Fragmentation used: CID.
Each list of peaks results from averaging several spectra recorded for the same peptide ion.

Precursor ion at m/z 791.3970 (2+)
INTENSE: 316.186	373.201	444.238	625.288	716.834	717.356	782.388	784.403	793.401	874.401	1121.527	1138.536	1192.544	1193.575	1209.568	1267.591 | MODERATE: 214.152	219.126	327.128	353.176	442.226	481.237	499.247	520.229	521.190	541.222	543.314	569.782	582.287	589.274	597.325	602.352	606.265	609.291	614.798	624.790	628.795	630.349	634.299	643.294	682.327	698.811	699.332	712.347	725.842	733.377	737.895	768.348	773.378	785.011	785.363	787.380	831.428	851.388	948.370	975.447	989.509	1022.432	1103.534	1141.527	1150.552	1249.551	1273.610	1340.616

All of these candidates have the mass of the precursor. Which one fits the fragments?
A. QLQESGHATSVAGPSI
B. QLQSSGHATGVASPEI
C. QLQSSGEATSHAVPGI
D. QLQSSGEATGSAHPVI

A
Matched b and y ion counts: 16 for A, 3 for B, 2 for C and 2 for D.

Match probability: 99%
Assigned peaks:
mz,ion
444.238,y5
782.388,precursor-H2O^2
1138.536,b11
373.201,y4
1209.568,b12
316.186,y3
1192.544,b12-NH3
784.403,y9-H2O
716.834,b15-H2O^2
1121.527,b11-NH3
625.288,b6-H2O
1340.616,y14
851.388,b8
569.782,b11^2
520.229,b10^2
543.314,y6
1022.432,b10-NH3
499.247,b4
630.349,y7
353.176,b3-NH3
481.237,b4-H2O
214.152,a2
624.790,b13-H2O^2
682.327,b14^2
725.842,b15^2
643.294,b6
1249.551,b13-NH3
219.126,y2